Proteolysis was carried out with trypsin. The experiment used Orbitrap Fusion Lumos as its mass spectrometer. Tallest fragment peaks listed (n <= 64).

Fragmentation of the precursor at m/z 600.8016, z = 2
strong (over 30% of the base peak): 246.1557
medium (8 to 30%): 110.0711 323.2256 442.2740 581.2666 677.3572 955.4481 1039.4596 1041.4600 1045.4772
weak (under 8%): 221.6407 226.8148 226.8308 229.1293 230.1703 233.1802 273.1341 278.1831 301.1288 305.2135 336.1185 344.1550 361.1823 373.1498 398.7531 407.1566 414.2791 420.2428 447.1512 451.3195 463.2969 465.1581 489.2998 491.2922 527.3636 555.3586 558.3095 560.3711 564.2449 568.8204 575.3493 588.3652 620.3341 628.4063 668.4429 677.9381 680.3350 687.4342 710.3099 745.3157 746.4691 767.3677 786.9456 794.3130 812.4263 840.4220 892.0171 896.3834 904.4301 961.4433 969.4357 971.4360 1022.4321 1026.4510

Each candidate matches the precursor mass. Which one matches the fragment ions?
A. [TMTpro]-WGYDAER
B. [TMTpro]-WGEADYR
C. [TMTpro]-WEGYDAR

(C)
Matching b and y ions: 2 for A, 3 for B and 9 for C.

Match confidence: highly likely, 95%
Fragment ions:
246.1557,y2 +AR
361.1823,y3 +D
581.2666,y5 +GY
710.3099,y6 +E
491.2922,b1 +[TMTpro]-W
620.3341,b2 +E
677.3572,b3 +G
840.4220,b4 +Y
955.4481,b5 +D
229.1293,y2-NH3
344.1550,y3-NH3
564.2449,y5-NH3
463.2969,a1
812.4263,a4
336.1185,int(GYD)
407.1566,int(GYDA)
465.1581,int(EGYD)
305.2135,whole tag